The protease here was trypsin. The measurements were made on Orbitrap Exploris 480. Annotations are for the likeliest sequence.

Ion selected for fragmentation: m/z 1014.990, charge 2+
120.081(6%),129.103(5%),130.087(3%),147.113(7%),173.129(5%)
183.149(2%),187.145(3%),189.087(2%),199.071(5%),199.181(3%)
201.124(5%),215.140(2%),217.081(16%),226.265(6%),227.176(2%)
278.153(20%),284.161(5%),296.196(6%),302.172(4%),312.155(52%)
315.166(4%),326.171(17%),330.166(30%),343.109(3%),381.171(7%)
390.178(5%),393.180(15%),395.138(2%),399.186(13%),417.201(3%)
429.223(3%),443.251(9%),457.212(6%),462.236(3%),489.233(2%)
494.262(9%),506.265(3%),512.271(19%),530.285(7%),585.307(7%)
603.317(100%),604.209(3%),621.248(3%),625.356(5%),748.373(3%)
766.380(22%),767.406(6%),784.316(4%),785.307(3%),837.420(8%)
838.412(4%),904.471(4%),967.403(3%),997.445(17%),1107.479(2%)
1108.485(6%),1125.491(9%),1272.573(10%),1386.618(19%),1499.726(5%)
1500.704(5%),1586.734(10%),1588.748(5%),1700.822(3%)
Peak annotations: 147.113 y1 | 278.153 y2 | 393.180 y3 | 506.265 y4 | 603.317 y5 | 766.380 y6 | 837.420 y7 | 997.445 y8 | 1272.573 y10 | 1386.618 y11 | 1586.734 y13 | 217.081 b2 | 330.166 b3 | 443.251 b4 | 530.285 b5 | 904.471 b8 | 129.103 y1-H2O | 130.087 y1-NH3 | 489.233 y4-NH3 | 585.307 y5-H2O | 748.373 y6-H2O | 1108.485 y9-NH3 | 199.071 b2-H2O | 312.155 b3-H2O | 512.271 b5-H2O | 625.356 b6-H2O | 189.087 a2 | 302.172 a3 | 173.129 internal-LS-CO | 187.145 internal-TI-CO | 199.181 internal-IL-CO | 201.124 internal-LS | 215.140 internal-TI | 227.176 internal-IL | 315.166 internal-SIN | 326.171 internal-PLD | 390.178 internal-NFQ | 395.138 internal-C[Carbamidomethyl]AY | 457.212 internal-PLDM | 462.236 internal-SINF | 120.081 Imm-F
Top candidate: DTILSINFQC[Carbamidomethyl]AYPLDMK 99%
Modifications: carbamidomethylation on C10
Theoretical neutral mass: 2027.9696 Da
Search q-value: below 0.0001